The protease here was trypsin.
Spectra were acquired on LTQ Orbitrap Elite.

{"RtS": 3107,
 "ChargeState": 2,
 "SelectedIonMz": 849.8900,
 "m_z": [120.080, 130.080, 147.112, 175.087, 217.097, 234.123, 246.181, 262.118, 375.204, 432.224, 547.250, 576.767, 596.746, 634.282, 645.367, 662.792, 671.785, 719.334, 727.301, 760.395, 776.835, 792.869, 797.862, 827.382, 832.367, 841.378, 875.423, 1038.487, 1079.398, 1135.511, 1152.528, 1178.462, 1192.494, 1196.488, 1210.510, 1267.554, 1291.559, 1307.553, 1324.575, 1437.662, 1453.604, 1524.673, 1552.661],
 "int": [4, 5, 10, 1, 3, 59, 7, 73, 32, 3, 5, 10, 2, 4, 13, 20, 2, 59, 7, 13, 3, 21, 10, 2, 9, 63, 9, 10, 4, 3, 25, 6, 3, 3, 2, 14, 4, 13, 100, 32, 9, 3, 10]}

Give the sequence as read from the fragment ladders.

Taking the precursor at m/z 849.8900 with its charge of 2+, we get a neutral mass of 1697.765 Da.

The y series is read from the C-terminus and starts from water plus a proton (19.018):
y1 147.112: +128.094 = K
y2 246.181: +99.069 = V
y ion 645.367: +399.186 = residues left unassigned
y ion 760.395: +115.028 = D
y ion 875.423: +115.028 = D
y ion 1038.487: +163.064 = Y
y ion 1152.528: +114.041 = N
y ion 1267.554: +115.026 = D
y ion 1324.575: +57.021 = G
y ion 1437.662: +113.087 = L/I
From the end of the y ladder to the whole peptide (MH+): 261.11 = a gap that fits F + N (order open)

b-ion ladder, read starting at the N-terminus, from a single proton (1.007):
b2 262.118: +261.111 = a gap that fits F + N (order open)
b3 375.204: +113.086 = L/I
b4 432.224: +57.020 = G
b5 547.250: +115.026 = D
b ion 1210.510: +663.260 = residues left unassigned
b ion 1453.604: +243.094 = a gap that fits D + Q, or E + N, or G + W (order open)
b ion 1552.661: +99.057 = V
Going from the last b ion to the whole peptide (MH+ minus water): 128.10 = K

The complement of y 645.367 lies 156.10 from b 1210.510: R

Reading, N- to C-terminus: {261.111}LGDNYDDR{243.094}VK (unresolved stretches are given as masses). Mass does not tell L from I, so L stands for either.

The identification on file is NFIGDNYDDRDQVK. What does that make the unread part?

- NF: calculated 261.111, observed 261.111
- DQ: calculated 243.086, observed 243.094
The whole peptide comes to 1697.765 Da, against 1697.765 measured.

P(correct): 0.99
Explained peaks: 120.080 -> imm(F); 147.112 -> y1; 234.123 -> a2; 246.181 -> y2; 262.118 -> b2; 375.204 -> b3; 432.224 -> b4; 547.250 -> b5; 576.767 -> y9(2+); 634.282 -> y10(2+); 645.367 -> y5; 662.792 -> y11(2+); 719.334 -> y12(2+); 727.301 -> b12(2+); 760.395 -> y6; 776.835 -> b13(2+); 792.869 -> y13(2+); 841.378 -> p-NH3(2+); 875.423 -> y7; 1038.487 -> y8; 1135.511 -> y9-NH3; 1152.528 -> y9; 1192.494 -> b10-H2O; 1210.510 -> b10; 1267.554 -> y10; 1324.575 -> y11; 1437.662 -> y12; 1453.604 -> b12; 1524.673 -> a13; 1552.661 -> b13